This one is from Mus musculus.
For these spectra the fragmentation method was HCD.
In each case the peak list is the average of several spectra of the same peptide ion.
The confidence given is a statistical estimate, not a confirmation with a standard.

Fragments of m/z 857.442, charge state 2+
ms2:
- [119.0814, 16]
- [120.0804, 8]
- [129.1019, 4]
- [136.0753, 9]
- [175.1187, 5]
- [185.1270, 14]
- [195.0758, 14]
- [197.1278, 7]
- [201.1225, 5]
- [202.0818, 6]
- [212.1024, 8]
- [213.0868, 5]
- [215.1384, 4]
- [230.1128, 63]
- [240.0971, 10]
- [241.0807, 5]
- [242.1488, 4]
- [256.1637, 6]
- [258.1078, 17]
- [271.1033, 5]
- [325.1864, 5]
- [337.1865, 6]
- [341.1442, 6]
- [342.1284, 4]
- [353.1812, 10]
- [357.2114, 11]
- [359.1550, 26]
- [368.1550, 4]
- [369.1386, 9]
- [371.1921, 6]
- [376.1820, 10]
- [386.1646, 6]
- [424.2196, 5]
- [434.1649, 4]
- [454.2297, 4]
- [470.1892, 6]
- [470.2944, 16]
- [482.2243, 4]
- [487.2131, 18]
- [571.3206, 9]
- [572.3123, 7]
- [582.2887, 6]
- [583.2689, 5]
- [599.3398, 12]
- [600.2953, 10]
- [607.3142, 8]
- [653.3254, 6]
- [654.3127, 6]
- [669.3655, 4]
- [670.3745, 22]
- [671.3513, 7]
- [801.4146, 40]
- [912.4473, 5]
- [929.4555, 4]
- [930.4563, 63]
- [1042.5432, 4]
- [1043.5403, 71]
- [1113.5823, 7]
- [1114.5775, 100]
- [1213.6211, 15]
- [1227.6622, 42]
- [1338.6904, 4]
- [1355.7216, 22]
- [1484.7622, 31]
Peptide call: SAAEQLAISIPNDTAGR (confidence 0.90)
Elemental formula: C71H120N22O27; Monoisotopic mass: 1712.8693 Da; Bond coverage: 7 of 16; Source protein: Solute carrier family 22 member 13 (Slc22a13, Q6A4L0); Species: Mus musculus; Residues the ladder does not order: S1-A3, S9-G16
What each peak is: y1+ at 175.1187 | y9+ at 930.4563 | y10+ at 1043.5403 | y11+ at 1114.5775 | y12+ at 1227.6622 | y13+ at 1355.7216 | y14+ at 1484.7622 | b3+ at 230.1128 | b4+ at 359.1550 | b5+ at 487.2131 | b6+ at 600.2953 | y9-H2O+ at 912.4473 | y13-NH3+ at 1338.6904 | y13-H2O++ at 669.3655 | b3-H2O+ at 212.1024 | b4-H2O+ at 341.1442 | b5-NH3+ at 470.1892 | b6-H2O+ at 582.2887 | b6-NH3+ at 583.2689 | b7-H2O+ at 653.3254 | b7-NH3+ at 654.3127 | internal LA at 185.1270 | internal IS at 201.1225 | internal EQ-H2O at 240.0971 | internal QL at 242.1488 | internal EQ at 258.1078 | internal IPN at 325.1864 | internal EQL-H2O at 353.1812 | internal EQL at 371.1921